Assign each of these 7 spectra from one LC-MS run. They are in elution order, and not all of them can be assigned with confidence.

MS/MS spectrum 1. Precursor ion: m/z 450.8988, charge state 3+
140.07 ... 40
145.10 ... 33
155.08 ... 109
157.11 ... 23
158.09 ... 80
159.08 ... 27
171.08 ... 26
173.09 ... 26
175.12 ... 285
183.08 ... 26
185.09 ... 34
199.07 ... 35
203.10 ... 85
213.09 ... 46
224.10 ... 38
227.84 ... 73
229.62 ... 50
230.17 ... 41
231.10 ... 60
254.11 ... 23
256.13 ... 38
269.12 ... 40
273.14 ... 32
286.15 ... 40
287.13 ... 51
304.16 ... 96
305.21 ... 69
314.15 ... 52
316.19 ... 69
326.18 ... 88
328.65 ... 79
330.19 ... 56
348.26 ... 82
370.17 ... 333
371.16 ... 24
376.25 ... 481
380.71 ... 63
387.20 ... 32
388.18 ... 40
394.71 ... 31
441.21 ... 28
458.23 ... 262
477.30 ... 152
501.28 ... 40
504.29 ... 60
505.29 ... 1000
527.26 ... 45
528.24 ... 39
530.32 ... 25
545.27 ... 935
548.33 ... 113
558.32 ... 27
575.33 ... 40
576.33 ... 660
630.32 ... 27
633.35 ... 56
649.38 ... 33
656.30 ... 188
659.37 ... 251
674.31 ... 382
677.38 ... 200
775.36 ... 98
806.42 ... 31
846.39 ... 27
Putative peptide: (tmtpro)-AEAAEAAEER (prob. 45%)
Measured neutral mass: 1349.675 Da
Peaks accounted for: 175.12 (y1) | 304.16 (y2) | 775.36 (y7) | 388.18 (y7++) | 846.39 (y8) | 376.25 (b1) | 505.29 (b2) | 576.33 (b3) | 157.11 (y1-H2O) | 158.09 (y1-NH3) | 286.15 (y2-H2O) | 287.13 (y2-NH3) | 558.32 (b3-H2O) | 348.26 (a1) | 477.30 (a2) | 548.33 (a3) | 305.21 (whole tag)

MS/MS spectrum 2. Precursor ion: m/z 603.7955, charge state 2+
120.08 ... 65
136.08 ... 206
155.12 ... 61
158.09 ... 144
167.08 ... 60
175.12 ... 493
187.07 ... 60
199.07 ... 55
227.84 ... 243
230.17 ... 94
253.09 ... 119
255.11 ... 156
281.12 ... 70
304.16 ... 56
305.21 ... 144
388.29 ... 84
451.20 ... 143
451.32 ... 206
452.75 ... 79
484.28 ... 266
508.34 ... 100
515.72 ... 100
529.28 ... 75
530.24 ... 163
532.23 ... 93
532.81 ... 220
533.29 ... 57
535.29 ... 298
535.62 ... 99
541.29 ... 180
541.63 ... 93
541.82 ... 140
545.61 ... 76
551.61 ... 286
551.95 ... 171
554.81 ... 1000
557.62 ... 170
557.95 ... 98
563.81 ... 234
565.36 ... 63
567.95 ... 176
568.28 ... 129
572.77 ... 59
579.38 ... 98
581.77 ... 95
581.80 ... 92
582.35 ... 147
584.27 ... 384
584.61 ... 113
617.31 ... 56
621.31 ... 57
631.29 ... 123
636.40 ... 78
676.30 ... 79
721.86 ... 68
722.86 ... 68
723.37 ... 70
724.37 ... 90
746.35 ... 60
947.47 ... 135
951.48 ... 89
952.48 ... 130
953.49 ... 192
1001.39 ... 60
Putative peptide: no peptide assigned
Measured neutral mass: 1205.576 Da

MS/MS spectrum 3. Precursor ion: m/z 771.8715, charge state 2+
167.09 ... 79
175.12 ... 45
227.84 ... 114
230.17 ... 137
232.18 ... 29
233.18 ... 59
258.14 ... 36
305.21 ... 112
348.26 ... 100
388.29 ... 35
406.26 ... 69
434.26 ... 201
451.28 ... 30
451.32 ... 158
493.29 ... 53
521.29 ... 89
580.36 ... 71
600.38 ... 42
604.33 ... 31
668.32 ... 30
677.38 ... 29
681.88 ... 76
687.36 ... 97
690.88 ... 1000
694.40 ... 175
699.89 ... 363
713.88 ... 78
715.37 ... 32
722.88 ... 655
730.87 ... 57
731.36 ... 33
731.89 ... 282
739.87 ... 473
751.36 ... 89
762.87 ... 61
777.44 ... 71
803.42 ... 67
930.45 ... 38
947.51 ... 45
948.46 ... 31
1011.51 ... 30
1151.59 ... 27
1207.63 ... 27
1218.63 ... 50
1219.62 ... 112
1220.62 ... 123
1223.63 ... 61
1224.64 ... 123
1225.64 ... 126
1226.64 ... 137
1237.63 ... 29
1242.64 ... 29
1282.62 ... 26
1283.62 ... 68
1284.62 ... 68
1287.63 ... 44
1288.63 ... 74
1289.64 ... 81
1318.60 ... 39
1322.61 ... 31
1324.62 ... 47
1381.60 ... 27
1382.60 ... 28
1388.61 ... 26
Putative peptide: (tmtpro)-ESM(ox)T(ph)NEK(tmtpro) (prob. 85%)
Modified residues: a TMTpro tag on the N-terminus, oxidation on M3, phosphorylation on T4 and a TMTpro tag on K7; Precursor mass error: -0.6 ppm; Cleavages seen: 6 of 6; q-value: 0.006; Measured neutral mass: 1541.728 Da
Peaks accounted for: 451.32 (y1) | 580.36 (y2) | 694.40 (y3) | 434.26 (b1) | 521.29 (b2) | 668.32 (b3) | 677.38 (y3-NH3) | 777.44 (y4-H3PO4) | 1011.51 (y6-H3PO4) | 604.33 (b3-CH4SO) | 751.36 (b4-H3PO4) | 406.26 (a1) | 493.29 (a2) | 722.88 (precursor-H3PO4++) | 739.87 (precursor-CH4SO++) | 762.87 (precursor-H2O++) | 305.21 (whole tag)

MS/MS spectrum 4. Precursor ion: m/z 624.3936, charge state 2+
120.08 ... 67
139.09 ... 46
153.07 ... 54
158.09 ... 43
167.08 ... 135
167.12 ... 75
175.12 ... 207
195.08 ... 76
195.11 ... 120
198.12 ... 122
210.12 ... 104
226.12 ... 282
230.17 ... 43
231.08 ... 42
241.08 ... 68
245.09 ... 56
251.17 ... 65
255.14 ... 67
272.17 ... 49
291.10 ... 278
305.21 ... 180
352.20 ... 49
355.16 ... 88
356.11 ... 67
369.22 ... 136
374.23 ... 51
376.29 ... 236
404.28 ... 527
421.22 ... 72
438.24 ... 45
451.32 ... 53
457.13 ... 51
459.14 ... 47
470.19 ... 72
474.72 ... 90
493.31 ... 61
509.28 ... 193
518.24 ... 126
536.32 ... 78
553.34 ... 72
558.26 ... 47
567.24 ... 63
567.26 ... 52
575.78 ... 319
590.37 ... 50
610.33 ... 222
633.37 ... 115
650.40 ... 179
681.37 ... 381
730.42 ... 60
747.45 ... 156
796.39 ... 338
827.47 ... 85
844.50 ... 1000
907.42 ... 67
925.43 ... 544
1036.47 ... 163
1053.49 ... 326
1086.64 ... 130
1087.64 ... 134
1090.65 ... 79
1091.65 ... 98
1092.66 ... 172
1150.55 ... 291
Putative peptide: (tmtpro)-VPPPPPIAR (prob. 90%)
Modified residues: a TMTpro tag on the N-terminus; Precursor mass error: +0.3 ppm; Cleavages seen: 5 of 8; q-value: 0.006; Measured neutral mass: 1246.773 Da
Peaks accounted for: 175.12 (y1) | 553.34 (y5) | 650.40 (y6) | 747.45 (y7) | 374.23 (y7++) | 844.50 (y8) | 404.28 (b1) | 158.09 (y1-NH3) | 536.32 (y5-NH3) | 633.37 (y6-NH3) | 730.42 (y7-NH3) | 827.47 (y8-NH3) | 376.29 (a1) | 305.21 (whole tag)

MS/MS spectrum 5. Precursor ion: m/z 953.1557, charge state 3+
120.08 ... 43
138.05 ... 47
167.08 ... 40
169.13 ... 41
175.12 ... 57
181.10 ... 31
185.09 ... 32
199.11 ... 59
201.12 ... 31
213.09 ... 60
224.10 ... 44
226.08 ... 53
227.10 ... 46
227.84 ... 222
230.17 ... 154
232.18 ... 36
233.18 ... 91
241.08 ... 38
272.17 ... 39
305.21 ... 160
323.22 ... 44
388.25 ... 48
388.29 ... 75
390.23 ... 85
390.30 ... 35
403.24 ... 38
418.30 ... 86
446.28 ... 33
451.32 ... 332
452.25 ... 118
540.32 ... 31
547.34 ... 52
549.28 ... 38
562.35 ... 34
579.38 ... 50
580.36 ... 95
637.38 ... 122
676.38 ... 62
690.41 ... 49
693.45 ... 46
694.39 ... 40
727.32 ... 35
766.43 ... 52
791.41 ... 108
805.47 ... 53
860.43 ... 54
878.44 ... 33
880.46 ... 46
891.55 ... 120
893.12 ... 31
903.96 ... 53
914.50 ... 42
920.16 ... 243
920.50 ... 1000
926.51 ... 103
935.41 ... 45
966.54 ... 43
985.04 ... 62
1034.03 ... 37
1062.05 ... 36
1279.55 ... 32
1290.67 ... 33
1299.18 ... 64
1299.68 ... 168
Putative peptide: unidentified
Measured neutral mass: 2856.445 Da

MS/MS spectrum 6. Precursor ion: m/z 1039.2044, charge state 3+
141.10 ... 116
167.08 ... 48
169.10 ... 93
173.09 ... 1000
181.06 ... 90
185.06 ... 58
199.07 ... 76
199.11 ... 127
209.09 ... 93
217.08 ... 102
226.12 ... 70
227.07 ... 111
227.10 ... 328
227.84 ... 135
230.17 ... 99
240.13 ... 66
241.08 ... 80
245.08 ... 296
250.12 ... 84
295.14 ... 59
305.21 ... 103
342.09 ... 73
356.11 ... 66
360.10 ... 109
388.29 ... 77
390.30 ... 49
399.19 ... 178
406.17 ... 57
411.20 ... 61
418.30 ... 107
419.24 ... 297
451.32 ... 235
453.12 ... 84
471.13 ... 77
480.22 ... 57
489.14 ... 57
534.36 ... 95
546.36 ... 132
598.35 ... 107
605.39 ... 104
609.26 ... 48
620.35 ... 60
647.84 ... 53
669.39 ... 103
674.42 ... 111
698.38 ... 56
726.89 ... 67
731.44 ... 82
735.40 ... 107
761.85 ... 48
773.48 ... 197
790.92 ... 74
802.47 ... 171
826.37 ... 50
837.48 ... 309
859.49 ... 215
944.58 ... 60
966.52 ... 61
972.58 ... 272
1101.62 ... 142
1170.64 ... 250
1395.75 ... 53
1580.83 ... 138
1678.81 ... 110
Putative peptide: no peptide assigned
Measured neutral mass: 3114.591 Da

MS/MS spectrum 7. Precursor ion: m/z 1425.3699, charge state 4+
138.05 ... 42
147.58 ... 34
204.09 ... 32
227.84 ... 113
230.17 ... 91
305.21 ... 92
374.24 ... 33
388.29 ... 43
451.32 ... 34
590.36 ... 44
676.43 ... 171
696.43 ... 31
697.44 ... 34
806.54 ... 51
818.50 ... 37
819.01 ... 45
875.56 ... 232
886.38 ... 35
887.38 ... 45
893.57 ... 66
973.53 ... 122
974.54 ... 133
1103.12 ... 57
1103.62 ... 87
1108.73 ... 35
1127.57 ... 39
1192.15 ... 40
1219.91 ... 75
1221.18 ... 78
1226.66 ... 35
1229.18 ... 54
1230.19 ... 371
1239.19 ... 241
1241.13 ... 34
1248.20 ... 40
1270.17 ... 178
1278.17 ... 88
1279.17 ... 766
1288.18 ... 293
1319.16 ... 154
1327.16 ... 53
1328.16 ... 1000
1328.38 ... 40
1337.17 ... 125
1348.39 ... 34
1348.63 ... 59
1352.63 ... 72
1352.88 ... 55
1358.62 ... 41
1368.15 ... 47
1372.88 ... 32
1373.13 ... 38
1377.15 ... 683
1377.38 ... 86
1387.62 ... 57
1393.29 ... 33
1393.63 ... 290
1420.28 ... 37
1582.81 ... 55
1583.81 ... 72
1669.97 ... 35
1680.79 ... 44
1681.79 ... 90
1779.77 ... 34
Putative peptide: no peptide assigned
Measured neutral mass: 5697.450 Da

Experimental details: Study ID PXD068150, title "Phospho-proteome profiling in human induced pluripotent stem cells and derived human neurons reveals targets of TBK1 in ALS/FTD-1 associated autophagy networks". Material from Homo sapiens was analysed. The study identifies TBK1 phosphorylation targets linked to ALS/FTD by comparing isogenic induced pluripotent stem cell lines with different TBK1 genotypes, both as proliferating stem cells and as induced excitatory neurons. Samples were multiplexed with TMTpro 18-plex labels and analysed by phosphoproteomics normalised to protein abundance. Conditions of this sample: method: TMTpro 18-plex, Orbitrap HCD MS2. The sample was digested using trypsin. Fragmentation technique: HCD.